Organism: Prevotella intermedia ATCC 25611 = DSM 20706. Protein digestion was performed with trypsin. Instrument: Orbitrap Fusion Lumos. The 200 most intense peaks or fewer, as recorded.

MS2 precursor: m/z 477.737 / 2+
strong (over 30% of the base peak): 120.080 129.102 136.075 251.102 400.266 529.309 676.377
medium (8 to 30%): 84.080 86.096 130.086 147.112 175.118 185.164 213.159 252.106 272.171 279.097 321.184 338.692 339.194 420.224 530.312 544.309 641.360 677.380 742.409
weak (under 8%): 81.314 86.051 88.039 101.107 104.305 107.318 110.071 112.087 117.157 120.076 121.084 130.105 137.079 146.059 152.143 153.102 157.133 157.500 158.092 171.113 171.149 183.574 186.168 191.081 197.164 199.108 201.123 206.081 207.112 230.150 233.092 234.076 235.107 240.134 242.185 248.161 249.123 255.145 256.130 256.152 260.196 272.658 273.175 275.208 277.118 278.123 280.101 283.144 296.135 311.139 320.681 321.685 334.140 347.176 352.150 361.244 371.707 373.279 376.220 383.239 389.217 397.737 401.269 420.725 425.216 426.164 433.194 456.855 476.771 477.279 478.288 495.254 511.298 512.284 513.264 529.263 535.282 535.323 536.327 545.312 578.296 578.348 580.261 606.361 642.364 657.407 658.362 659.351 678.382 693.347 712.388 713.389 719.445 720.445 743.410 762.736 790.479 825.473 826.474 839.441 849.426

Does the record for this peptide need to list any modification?
No, none to report.

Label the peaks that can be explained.
175.118,y(1) +R
272.171,y(2) +P
400.266,y(3) +K
529.309,y(4) +E
676.377,y(5) +F
338.692,y(5) 2+
839.441,y(6) +Y
420.224,y(6) 2+
279.097,b(2) +DY
426.164,b(3) +F
158.092,y(1)-NH3
255.145,y(2)-NH3
383.239,y(3)-NH3
511.298,y(4)-H2O
512.284,y(4)-NH3
256.152,y(4)-H2O 2+
658.362,y(5)-H2O
659.351,y(5)-NH3
88.039,a(1)
251.102,a(2)
249.123,internal FE-CO
277.118,internal FE
283.144,internal YF-CO
311.139,internal YF
84.080,imm. K-NH3
101.107,imm. K
112.087,imm. R-NH3
120.080,imm. F
136.075,imm. Y
121.084,imm. F iso1
137.079,imm. Y iso1
252.106,a(2) iso1
273.175,y(2) iso1
278.123,internal FE iso1
280.101,b(2) iso1
339.194,y(5) 2+ iso1
401.269,y(3) iso1
420.725,y(6) 2+ iso1
530.312,y(4) iso1
677.380,y(5) iso1
678.382,y(5) iso2

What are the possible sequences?
DYFEKPR
P(correct): 0.99
Probable co-eluting peptide: YAIAPYKK (2+), giving y(1) 147.112, b(2) 235.107, y(2) 275.208, y(4) 535.323, y(5) 606.361, y(6) 719.445, y(7) 790.479